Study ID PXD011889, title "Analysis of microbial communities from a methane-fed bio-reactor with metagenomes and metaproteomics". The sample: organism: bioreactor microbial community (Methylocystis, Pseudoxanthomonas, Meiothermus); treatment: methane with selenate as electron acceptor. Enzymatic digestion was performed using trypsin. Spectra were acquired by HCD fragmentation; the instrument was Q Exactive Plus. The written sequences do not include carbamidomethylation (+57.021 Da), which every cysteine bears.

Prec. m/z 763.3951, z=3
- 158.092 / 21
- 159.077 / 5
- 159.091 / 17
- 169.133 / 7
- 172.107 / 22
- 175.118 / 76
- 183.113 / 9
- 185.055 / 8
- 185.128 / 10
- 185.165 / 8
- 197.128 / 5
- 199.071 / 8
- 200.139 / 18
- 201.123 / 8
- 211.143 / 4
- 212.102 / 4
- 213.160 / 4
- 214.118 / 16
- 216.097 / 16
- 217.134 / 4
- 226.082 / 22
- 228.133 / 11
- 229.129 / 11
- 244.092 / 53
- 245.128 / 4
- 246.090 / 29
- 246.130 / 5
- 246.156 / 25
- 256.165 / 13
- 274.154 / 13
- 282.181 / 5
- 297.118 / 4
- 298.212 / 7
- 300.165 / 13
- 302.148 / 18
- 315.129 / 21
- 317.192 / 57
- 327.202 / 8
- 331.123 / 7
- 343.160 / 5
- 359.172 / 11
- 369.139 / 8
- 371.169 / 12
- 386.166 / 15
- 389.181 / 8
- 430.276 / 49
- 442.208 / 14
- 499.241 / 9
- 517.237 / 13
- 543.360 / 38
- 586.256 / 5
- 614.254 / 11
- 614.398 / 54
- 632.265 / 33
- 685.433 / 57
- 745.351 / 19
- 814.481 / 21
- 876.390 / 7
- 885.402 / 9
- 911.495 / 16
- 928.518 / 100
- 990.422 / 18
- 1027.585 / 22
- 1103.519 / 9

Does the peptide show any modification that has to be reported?
No.

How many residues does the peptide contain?
The peptide is 23 residues long.

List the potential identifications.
{"GTPGFSGADLMNLVNEAALLAAR": "99%"}

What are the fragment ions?
- y9+, 928.52
- y1+, 175.12
- y3+, 317.19
- y7+, 685.43
- y6+, 614.40
- int. NE, 244.09
- y4+, 430.28
- y5+, 543.36
- int. MN, 246.09
- y2+, 246.16
- y10+, 1027.59
- int. NE-H2O, 226.08
- y1-NH3+, 158.09
- int. NEA, 315.13
- y8+, 814.48
- int. PGF, 302.15
- int. SGA, 216.10
- int. VN, 214.12
- y9-NH3+, 911.50
- int. NEAA, 386.17
- b5-H2O+, 442.21
- int. AAL, 256.17
- y3-NH3+, 300.17
- int. PGFSGA, 517.24
- y2-NH3+, 229.13
- a3+, 228.13
- int. LMN, 359.17
- int. AL, 185.13
- b10-H2O+, 885.40
- int. PGFS, 389.18
- int. LV-CO, 185.17
- int. NLV, 327.20
- int. ALL, 298.21
- int. SGAD, 331.12
- b2+, 159.08
- int. VNE, 343.16
- b7-H2O+, 586.26
- int. LV, 213.16
- int. NEA-H2O, 297.12